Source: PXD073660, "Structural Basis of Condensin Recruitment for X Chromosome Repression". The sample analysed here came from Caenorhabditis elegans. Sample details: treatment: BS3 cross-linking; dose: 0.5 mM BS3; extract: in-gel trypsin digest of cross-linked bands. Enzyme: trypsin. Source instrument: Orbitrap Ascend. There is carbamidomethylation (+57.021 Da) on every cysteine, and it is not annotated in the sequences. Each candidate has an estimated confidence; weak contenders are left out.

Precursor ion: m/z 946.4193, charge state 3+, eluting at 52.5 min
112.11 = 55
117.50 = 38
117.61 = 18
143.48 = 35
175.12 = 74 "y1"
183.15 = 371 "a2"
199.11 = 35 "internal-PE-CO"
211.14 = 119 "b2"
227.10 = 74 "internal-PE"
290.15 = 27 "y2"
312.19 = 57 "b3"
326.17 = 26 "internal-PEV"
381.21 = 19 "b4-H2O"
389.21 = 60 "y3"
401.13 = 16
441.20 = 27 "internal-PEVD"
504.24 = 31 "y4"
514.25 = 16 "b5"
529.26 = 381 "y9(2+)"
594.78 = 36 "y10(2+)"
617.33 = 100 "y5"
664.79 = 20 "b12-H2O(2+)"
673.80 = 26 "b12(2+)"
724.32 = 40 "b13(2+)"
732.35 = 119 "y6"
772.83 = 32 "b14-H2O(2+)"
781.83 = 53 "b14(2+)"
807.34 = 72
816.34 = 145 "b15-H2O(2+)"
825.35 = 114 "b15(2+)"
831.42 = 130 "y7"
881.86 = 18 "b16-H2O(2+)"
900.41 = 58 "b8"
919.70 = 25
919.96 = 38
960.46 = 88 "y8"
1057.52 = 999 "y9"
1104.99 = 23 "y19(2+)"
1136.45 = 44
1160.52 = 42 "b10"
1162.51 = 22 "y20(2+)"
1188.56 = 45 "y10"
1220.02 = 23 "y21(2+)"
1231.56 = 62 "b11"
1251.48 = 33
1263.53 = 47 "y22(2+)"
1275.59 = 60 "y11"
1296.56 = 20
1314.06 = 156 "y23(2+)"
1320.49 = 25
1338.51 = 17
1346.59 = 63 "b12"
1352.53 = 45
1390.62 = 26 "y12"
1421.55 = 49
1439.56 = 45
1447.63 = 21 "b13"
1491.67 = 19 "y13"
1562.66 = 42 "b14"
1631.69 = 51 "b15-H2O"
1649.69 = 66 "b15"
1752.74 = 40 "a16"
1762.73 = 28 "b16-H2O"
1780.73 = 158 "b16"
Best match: (+26)-ALTSDDDRPYADTDSMPEVDLDVDR 0.70
Measured neutral mass: 2836.236 Da